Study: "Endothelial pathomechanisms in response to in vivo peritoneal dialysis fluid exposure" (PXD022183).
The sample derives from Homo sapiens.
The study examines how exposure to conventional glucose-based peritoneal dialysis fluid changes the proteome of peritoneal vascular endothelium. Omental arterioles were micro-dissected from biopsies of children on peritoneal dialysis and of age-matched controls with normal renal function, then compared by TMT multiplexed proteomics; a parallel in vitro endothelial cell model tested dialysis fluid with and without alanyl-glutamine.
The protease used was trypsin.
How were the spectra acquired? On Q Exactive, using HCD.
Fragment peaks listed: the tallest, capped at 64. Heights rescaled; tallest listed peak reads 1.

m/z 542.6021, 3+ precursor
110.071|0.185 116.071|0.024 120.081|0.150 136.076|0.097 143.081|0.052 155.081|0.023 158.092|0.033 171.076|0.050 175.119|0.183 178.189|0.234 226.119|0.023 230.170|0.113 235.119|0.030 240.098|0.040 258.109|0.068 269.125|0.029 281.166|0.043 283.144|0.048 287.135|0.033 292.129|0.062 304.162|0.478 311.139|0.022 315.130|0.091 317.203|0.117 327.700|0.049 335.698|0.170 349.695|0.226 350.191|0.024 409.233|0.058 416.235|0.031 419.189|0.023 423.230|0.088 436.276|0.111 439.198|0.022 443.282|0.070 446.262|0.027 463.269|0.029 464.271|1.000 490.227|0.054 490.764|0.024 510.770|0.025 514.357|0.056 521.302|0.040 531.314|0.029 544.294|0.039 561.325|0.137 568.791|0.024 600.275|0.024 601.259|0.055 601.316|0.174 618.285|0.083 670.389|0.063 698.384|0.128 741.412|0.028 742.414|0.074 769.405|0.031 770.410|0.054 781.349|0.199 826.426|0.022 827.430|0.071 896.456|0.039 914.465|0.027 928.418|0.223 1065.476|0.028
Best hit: [TMT6plex]-SFPHFYQADER (prob. 99%)
Calculated monoisotopic mass: 1624.7837 Da; Cleavages seen: 10 of 10; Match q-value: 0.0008; Protein match: Lysosome membrane protein 2 (SCARB2, Q14108); Precursor neutral mass: 1624.784 Da
Peaks accounted for:
b2 464.271
y2 304.162
b4²⁺ 349.695
y7 928.418
y6 781.349
imm(H) 110.071
y1 175.119
imm(F) 120.081
b3 561.325
b4 698.384
b1 317.203
intact tag 230.170
a2 436.276
imm(Y) 136.076
int(QAD) 315.130
b5²⁺ 423.230
y5 618.285
a4 670.389
int(YQ) 292.129
y5-NH3 601.259
y4 490.227
int(FY-CO) 283.144
y2-NH3 287.135
y1-NH3 158.092
int(PH) 235.119
y8 1065.476
b2-H2O 446.262
y5-H2O 600.275
b7²⁺ 568.791
y3 419.189
int(FY) 311.139
int(FYQ) 439.198